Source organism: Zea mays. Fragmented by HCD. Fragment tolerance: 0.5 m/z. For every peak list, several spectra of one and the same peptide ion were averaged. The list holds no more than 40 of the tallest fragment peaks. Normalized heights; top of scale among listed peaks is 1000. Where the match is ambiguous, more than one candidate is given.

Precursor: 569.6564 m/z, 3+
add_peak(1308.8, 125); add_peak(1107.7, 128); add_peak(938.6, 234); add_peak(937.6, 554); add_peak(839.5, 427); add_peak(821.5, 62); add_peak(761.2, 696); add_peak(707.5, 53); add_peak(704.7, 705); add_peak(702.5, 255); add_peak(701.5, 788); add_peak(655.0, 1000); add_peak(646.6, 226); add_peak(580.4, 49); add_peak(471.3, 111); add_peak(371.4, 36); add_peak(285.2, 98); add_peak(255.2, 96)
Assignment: SVLVSNGLVHGQLLDR
Estimated probability: 90%
Molecular formula: C74H127N23O23
Matched intensity: 81%
Cleavages seen: 6 of 15
Order not fixed by the main ion series: S1-V2, S5-N6, G7-L8, V9-H10, G11-R16
Peak labels:
655.0: y12++
701.5: y6
704.7: y13++
761.2: y14++
937.6: y8
702.5: y6 isotope
938.6: y8 isotope
1107.7: y10
1308.8: y12
821.5: y7-NH3
371.4: a4